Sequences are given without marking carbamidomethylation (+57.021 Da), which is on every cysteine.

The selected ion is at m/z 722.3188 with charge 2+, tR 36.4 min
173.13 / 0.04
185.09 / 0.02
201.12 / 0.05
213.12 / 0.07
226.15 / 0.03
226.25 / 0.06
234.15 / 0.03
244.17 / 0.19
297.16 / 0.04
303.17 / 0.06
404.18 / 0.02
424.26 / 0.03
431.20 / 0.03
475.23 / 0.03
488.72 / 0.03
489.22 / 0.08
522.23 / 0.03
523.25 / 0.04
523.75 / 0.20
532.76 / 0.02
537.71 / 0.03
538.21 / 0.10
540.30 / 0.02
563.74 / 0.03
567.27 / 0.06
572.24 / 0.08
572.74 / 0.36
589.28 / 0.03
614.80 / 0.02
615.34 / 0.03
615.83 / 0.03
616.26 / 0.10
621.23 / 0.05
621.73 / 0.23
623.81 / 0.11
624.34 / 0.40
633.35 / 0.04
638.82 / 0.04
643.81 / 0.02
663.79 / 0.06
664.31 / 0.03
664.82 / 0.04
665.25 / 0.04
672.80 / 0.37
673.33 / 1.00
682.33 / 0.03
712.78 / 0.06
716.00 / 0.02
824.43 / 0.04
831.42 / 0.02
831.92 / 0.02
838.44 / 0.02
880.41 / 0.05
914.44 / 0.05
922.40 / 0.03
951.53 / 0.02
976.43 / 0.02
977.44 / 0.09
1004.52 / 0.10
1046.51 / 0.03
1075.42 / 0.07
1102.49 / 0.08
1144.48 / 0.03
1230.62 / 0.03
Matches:
1) S(ph)VQIEREPT(ph)PK (prob. 0.99)
Elemental formula: C55H96N16O25P2 | Precursor mass error: +1.6 ppm | Backbone bonds with an ion: 4 of 10 | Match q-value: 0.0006
Annotated peaks: precursor-H3PO4^2 = 673.33, y2 = 244.17, b9-H3PO4 = 1102.49, b3-H3PO4 = 297.16, b7-H3PO4 = 824.43, y10^2 = 638.82, y4 = 522.23, y2-H2O = 226.15, y9^2 = 589.28, b7 = 922.40, y4-H3PO4 = 424.26, y8-H3PO4 = 951.53, y9-H3PO4^2 = 540.30, y7-H3PO4 = 838.44

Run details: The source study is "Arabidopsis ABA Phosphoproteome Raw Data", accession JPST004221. Derived from Arabidopsis thaliana. Sample details: strain: Col-0; genotype: wild type; material: shoot; treatment: abscisic acid (ABA); dose: 50 µM; time: 90 min; extract: phosphopeptide enrichment (HAMMOC). The protease used was trypsin. These are HCD spectra acquired on Q Exactive.